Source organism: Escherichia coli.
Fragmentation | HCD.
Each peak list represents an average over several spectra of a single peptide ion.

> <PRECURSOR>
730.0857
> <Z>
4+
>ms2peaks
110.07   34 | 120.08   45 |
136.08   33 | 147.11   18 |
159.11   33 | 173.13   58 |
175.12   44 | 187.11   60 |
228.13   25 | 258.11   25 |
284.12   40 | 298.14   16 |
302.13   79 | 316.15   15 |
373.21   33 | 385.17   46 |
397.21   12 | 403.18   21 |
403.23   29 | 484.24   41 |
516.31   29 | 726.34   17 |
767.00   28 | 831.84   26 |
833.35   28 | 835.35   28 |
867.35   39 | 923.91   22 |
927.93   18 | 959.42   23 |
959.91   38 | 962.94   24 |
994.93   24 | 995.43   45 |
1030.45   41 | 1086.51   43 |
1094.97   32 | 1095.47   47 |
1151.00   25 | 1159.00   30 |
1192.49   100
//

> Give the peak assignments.
| m/z | ion |
|---|---|
| 175.12 | y1 |
| 833.35 | y6 |
| 1192.49 | y9 |
| 831.84 | y12^2+ |
| 867.35 | y13^2+ |
| 959.42 | y15^2+ |
| 994.93 | y16^2+ |
| 1030.45 | y17^2+ |
| 1094.97 | y18^2+ |
| 1159.00 | y19^2+ |
| 187.11 | b2 |
| 302.13 | b3 |
| 835.35 | y13-CH4SO^2+ |
| 962.94 | y16-CH4SO^2+ |
| 284.12 | b3-H2O |
| 484.24 | b5-H2O |
| 159.11 | a2 |
| 228.13 | internal VQ |
| 258.11 | internal QE |
| 298.14 | internal DVT-H2O |
| 316.15 | internal DVT |
| 403.18 | internal SDVT |
| 110.07 | Imm-H |
| 120.08 | Imm-F |
| 136.08 | Imm-Y |
| 959.91 | y15^2+ iso1 |
| 995.43 | y16^2+ iso1 |
| 1095.47 | y18^2+ iso1 |

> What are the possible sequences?
#1 VSDVTVQEAAAIAWHM[+15.9949]PFDDDQYHR 0.98